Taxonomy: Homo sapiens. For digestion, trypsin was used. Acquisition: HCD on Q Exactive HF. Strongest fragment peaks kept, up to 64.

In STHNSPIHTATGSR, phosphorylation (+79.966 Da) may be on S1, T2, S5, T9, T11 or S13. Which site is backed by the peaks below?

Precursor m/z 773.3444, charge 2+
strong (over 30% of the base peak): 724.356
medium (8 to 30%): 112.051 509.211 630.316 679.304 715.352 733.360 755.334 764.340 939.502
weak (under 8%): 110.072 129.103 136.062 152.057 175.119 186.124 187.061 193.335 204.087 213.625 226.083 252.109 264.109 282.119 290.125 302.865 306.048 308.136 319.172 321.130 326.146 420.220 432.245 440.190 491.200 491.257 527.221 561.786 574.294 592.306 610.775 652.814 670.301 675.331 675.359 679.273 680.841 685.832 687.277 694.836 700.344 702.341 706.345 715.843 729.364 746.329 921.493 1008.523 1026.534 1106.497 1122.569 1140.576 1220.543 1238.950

Placement on S5 fits b3 at 326.146, b4 at 440.190 and y12++ at 679.304; placement on T2 does not. The observation of b3 at 326.146, b4 at 440.190 and y12++ at 679.304 is consistent with S5 and inconsistent with S1. Take y6 at 592.306, y7 at 729.364 and y9 at 939.502: this evidence fits S5 and not T9. The position is S5, as in STHNS[+79.9663]PIHTATGSR.

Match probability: 0.99
Fragment matches:
110.072,Imm-H
175.119,y1
252.109,internal HN
308.136,b3-H2O
319.172,y3
326.146,b3
420.220,y4
440.190,b4
491.257,y5
509.211,b5-H3PO4
561.786,y11-H3PO4++
574.294,y6-H2O
592.306,y6
610.775,y11++
630.316,y12-H3PO4++
670.301,y12-H2O++
679.304,y12++
680.841,y13-H3PO4++
724.356,p-H3PO4++
729.364,y7
764.340,p-H2O++
921.493,y9-H2O
939.502,y9
1008.523,y10-H3PO4
1106.497,y10
1122.569,y11-H3PO4
1220.543,y11